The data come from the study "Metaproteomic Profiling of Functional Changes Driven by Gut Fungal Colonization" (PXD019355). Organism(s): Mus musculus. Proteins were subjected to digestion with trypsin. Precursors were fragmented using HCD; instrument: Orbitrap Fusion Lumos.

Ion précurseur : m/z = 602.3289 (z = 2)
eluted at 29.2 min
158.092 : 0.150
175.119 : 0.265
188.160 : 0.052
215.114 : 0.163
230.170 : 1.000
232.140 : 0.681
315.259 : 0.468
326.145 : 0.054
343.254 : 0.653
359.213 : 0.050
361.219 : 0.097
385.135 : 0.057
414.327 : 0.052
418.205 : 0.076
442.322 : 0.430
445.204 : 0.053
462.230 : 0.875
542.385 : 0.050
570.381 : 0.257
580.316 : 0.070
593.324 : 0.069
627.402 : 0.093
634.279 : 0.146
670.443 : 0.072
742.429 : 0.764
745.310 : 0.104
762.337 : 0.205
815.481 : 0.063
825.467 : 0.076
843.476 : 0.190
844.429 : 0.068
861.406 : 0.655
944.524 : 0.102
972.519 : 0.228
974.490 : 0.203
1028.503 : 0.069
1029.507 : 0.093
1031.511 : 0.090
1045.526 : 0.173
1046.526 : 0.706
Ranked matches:
1. (+229.16)-IVQGDTEGR [almost certain]
Modifications: a TMT 6/10/11-plex tag on the N-terminus
Precursor mass error: -2.1 ppm
Matched intensity: 80%
Observed mass: 1202.643 Da
What each peak is:
mz,ion
175.119,y1 +R
232.140,y2 +G
462.230,y4 +TE
634.279,y6 +GD
762.337,y7 +Q
861.406,y8 +V
343.254,b1 +(+229.16)-I
442.322,b2 +V
570.381,b3 +Q
627.402,b4 +G
742.429,b5 +D
843.476,b6 +T
972.519,b7 +E
158.092,y1-NH3
215.114,y2-NH3
445.204,y4-NH3
745.310,y7-NH3
825.467,b6-H2O
315.259,a1
414.327,a2
542.385,a3
815.481,a6
944.524,a7
593.324,precursor-H2O 2+
230.170,intact tag